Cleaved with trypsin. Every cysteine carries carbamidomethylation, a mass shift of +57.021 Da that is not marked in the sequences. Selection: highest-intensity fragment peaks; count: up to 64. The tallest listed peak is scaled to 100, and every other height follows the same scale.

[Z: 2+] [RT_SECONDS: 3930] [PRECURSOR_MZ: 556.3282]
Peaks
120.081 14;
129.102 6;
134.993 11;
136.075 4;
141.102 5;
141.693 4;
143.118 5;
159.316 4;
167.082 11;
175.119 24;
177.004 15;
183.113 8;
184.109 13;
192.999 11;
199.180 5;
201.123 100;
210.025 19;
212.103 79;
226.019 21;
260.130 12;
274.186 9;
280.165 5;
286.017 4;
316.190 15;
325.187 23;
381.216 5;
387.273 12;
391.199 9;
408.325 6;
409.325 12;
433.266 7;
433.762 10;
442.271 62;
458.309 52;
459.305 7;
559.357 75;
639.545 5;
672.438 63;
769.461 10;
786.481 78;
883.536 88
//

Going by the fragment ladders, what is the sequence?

The 2+ precursor ion, m/z 556.3282, has neutral mass 1110.642 Da.

From a start of water plus a proton (19.018), the y ions read from the C-terminal end:
y1 175.119: +156.101 = R
y2 274.186: +99.067 = V
y3 387.273: +113.087 = L/I
y4 458.309: +71.036 = A
y5 559.357: +101.048 = T
y6 672.438: +113.081 = L/I
y7 786.481: +114.043 = N
y8 883.536: +97.055 = P
Remaining mass between the last y ion and MH+: 228.11 = maybe D + L/I, or E + V, or M + P; order not shown

So far the sequence reads [228.11 Da]PNLTALVR, with masses in place of the unread parts. Leu and Ile weigh the same, so both are written L.

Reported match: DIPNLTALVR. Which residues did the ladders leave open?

228.11 = DI (calculated 228.111)
Whole peptide: calculated 1110.640 Da, measured 1110.642.

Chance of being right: 99%
Assignments: 175.119 = y1+, 184.109 = internal PN-CO, 201.123 = a2+, 212.103 = internal PN, 274.186 = y2+, 325.187 = internal IPN, 387.273 = y3+, 433.266 = y8-H2O++, 433.762 = y8-NH3++, 442.271 = y8++, 458.309 = y4+, 559.357 = y5+, 672.438 = y6+, 769.461 = y7-NH3+, 786.481 = y7+, 883.536 = y8+